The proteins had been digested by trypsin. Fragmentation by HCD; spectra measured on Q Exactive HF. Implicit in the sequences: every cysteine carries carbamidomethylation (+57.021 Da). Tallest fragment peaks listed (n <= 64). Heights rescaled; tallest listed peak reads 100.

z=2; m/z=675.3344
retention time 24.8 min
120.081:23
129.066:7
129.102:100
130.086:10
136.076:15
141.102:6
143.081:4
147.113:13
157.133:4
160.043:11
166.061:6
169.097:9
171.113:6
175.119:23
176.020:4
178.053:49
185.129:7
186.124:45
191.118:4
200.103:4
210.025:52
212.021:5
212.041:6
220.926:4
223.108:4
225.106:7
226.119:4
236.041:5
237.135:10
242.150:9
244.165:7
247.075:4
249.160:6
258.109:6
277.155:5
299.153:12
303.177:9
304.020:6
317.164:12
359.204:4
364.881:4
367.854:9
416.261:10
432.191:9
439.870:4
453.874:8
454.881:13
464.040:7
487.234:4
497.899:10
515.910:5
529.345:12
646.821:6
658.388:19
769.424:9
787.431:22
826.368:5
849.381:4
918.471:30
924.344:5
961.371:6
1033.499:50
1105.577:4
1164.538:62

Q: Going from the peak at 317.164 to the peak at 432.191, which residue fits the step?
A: The gap comes to 115.027. The residue that fits is aspartate (D), residue mass 115.027.

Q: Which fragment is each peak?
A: 1164.538 y9, 1033.499 y8, 186.124 b2, 918.471 y7, 175.119 y1, 787.431 y6, 658.388 y5, 317.164 b3, 299.153 b3-H2O, 529.345 y4, 416.261 y3, 242.150 int(IQ), 769.424 y6-H2O, 432.191 b4, 303.177 y2, 169.097 b2-NH3, 646.821 y10^2, 247.075 int(MD)

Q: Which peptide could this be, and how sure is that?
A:
- GKMDMEEIIQR 99%

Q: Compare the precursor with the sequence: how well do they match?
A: The error is +4.7 ppm, given a calculated m/z of 675.3312.

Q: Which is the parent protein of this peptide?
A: Polyadenylate-binding protein-interacting protein 1 (PAIP1, Q9H074), residues 338 to 348.